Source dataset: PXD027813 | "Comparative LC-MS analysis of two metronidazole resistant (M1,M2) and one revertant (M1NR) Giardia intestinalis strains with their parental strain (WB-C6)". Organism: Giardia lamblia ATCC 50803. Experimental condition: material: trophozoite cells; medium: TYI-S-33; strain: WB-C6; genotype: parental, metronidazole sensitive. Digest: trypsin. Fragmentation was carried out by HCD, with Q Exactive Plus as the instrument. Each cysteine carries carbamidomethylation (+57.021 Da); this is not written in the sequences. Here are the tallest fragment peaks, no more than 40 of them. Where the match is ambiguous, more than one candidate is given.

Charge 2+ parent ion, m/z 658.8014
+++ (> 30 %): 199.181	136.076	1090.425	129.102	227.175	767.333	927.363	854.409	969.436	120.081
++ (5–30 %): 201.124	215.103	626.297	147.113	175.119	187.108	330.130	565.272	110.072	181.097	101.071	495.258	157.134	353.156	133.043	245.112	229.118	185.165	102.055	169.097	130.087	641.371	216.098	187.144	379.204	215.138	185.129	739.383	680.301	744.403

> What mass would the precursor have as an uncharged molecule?
1315.588 Da, found by subtracting 1.00728 from the m/z and multiplying the difference by 2.

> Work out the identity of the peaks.
199.181 is a2+, 136.076 is imm(Y), 1090.425 is y9+, 227.175 is b2+, 767.333 is y7+, 927.363 is y8+, 120.081 is imm(F), 175.119 is y1+, 565.272 is y5+, 133.043 is imm(C(cam)), 102.055 is imm(E), 680.301 is y6+

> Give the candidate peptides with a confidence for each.
IIYCSN(deam)GEFGR
Match confidence: confident

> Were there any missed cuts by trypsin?
None present.

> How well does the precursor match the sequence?
Expected m/z 658.8006; deviation +1.2 ppm.